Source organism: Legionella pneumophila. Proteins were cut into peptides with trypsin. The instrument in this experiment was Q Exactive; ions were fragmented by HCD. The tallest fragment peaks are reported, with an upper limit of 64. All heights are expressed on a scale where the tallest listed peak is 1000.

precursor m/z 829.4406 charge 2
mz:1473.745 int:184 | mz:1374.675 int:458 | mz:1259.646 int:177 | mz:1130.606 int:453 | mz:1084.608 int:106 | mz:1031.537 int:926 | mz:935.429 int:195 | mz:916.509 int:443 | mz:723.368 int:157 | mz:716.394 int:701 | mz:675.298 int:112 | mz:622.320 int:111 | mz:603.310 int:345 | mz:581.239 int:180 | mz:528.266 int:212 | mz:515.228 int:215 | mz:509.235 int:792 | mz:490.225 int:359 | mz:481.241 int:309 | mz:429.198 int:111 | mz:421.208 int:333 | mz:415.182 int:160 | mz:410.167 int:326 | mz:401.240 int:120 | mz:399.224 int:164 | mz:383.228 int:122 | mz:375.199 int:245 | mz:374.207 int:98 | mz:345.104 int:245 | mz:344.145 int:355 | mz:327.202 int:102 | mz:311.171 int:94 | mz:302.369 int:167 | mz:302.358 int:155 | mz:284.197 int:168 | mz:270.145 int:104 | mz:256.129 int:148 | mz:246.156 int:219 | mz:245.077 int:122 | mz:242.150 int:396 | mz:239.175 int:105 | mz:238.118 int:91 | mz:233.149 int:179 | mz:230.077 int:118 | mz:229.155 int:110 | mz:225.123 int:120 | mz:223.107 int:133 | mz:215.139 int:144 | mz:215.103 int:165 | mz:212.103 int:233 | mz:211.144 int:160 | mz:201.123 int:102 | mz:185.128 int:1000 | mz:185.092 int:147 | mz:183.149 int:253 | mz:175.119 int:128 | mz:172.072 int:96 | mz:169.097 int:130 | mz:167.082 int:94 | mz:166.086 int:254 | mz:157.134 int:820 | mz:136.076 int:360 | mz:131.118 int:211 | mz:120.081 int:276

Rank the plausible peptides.
AIVDEVDSILIDEAR
Match confidence: very high, 99%
Close rivals: none in contention

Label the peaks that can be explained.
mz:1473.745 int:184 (y13) | mz:1374.675 int:458 (y12) | mz:1259.646 int:177 (y11) | mz:1130.606 int:453 (y10) | mz:1084.608 int:106 (?) | mz:1031.537 int:926 (y9) | mz:935.429 int:195 (?) | mz:916.509 int:443 (y8) | mz:723.368 int:157 (?) | mz:716.394 int:701 (y6) | mz:675.298 int:112 (?) | mz:622.320 int:111 (?) | mz:603.310 int:345 (y5) | mz:581.239 int:180 (?) | mz:528.266 int:212 (b5) | mz:515.228 int:215 (?) | mz:509.235 int:792 (?) | mz:490.225 int:359 (y4) | mz:481.241 int:309 (?) | mz:429.198 int:111 (internal IDEA) | mz:421.208 int:333 (?) | mz:415.182 int:160 (?) | mz:410.167 int:326 (?) | mz:401.240 int:120 (?) | mz:399.224 int:164 (b4) | mz:383.228 int:122 (?) | mz:375.199 int:245 (y3) | mz:374.207 int:98 (?) | mz:345.104 int:245 (?) | mz:344.145 int:355 (internal VDE) | mz:327.202 int:102 (?) | mz:311.171 int:94 (?) | mz:302.369 int:167 (?) | mz:302.358 int:155 (?) | mz:284.197 int:168 (b3) | mz:270.145 int:104 (?) | mz:256.129 int:148 (?) | mz:246.156 int:219 (y2) | mz:245.077 int:122 (internal DE) | mz:242.150 int:396 (?) | mz:239.175 int:105 (?) | mz:238.118 int:91 (?) | mz:233.149 int:179 (?) | mz:230.077 int:118 (?) | mz:229.155 int:110 (?) | mz:225.123 int:120 (?) | mz:223.107 int:133 (?) | mz:215.139 int:144 (?) | mz:215.103 int:165 (internal VD) | mz:212.103 int:233 (?) | mz:211.144 int:160 (?) | mz:201.123 int:102 (internal SI) | mz:185.128 int:1000 (b2) | mz:185.092 int:147 (?) | mz:183.149 int:253 (?) | mz:175.119 int:128 (y1) | mz:172.072 int:96 (?) | mz:169.097 int:130 (?) | mz:167.082 int:94 (?) | mz:166.086 int:254 (?) | mz:157.134 int:820 (a2) | mz:136.076 int:360 (?) | mz:131.118 int:211 (?) | mz:120.081 int:276 (?)

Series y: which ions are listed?
y1, y2, y3, y4, y5, y6, y8, y9, y10, y11, y12 and y13.

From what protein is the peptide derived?
Protein translocase subunit SecA (secA, Q5ZVH7), residues 206 to 220.